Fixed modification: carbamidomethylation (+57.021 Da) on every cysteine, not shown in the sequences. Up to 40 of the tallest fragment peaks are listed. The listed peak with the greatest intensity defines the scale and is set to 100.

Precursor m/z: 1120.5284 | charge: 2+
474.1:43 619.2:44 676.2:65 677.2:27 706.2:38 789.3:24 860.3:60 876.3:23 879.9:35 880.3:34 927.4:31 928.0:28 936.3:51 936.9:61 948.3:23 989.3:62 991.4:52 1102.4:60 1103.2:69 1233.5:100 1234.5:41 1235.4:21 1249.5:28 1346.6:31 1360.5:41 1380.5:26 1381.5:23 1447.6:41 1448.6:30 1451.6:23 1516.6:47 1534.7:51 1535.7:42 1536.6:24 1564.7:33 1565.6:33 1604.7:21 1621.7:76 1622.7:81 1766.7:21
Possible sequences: {"(-17.03)-QAADLHSSTINQMAISDVAER": 0.99}
Formula: C92H150N28O35S | Precursor mass error: -5.2 ppm | Share of listed intensity explained: 74% | Bonds covered: 12 of 20 | Measured neutral mass: 2239.042 Da | Stretches of unproven order: Q1-D4, N11-Q12, S16-D17, V18-R21
Matched peaks: 474.1 y4, 676.2 y6, 789.3 y7, 860.3 y8, 991.4 y9, 1233.5 y11, 1346.6 y12, 1447.6 y13, 1534.7 y14, 1621.7 y15, 879.9 y16^2, 936.9 y17^2, 619.2 b6, 706.2 b7, 1249.5 b12, 1380.5 b13, 1451.6 b14, 1564.7 b15, 1766.7 b17, 1604.7 y15-17, 876.3 b9-18, 989.3 b10-18, 677.2 y6+i, 1234.5 y11+i, 1381.5 b13+i, 1448.6 y13+i, 1535.7 y14+i, 1565.6 b15+i, 1622.7 y15+i

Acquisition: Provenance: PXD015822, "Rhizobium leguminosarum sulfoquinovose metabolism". Species sampled: Rhizobium cf. leguminosarum. Sample details: material: whole cell lysate; treatment: sulfoquinovose. Digestion of the proteins employed trypsin. Peptides were fragmented with CID and the spectra were recorded on LTQ Orbitrap Elite. MS2 resolution: low (0.5 m/z tolerance).